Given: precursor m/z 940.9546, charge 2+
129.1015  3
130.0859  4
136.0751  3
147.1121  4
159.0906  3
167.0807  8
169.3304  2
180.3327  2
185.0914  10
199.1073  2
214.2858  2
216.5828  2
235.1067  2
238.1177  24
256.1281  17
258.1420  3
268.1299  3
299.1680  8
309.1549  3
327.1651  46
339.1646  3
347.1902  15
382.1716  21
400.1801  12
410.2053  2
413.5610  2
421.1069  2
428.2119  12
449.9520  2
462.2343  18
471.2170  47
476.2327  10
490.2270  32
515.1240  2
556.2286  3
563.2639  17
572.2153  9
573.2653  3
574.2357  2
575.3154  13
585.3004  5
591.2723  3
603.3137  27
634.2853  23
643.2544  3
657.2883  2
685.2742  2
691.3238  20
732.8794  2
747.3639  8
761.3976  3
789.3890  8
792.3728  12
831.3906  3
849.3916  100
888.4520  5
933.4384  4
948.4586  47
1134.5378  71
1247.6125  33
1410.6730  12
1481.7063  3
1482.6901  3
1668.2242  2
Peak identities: 147.1121 y1+; 347.1902 y3+; 476.2327 y4+; 563.2639 y5+; 691.3238 y7+; 792.3728 y8+; 849.3916 y9+; 948.4586 y10+; 1134.5378 y11+; 1410.6730 y13+; 1481.7063 y14+; 400.1801 b4+; 471.2170 b5+; 634.2853 b6+; 747.3639 b7+; 933.4384 b8+; 1247.6125 b12+; 129.1015 y1-H2O+; 130.0859 y1-NH3+; 258.1420 y2-H2O+; 382.1716 b4-H2O+; 167.0807 internal PS-H2O; 185.0914 internal PS; 235.1067 internal AY; 238.1177 internal PSA-H2O; 256.1281 internal PSA; 327.1651 internal PSAA; 490.2270 internal PSAAY; 603.3137 internal PSAAYL; 136.0751 Y immonium; 159.0906 W immonium
Best candidate: (carb)-TPSAAYLWVGTGASEAEK
Confidence: 65%

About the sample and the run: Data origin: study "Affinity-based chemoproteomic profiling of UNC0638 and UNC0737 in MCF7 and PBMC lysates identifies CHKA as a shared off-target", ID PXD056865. Taxon: Homo sapiens. Sample conditions: strain: peripheral blood mononuclear cells; material: whole cell lysate; extract: affinity pull-down on immobilised UNC0965 (biotinylated UNC0638). The digestion used trypsin. Mass spectrometer used: Q Exactive. The software merged each recognised isotope cluster into one peak at charge 1.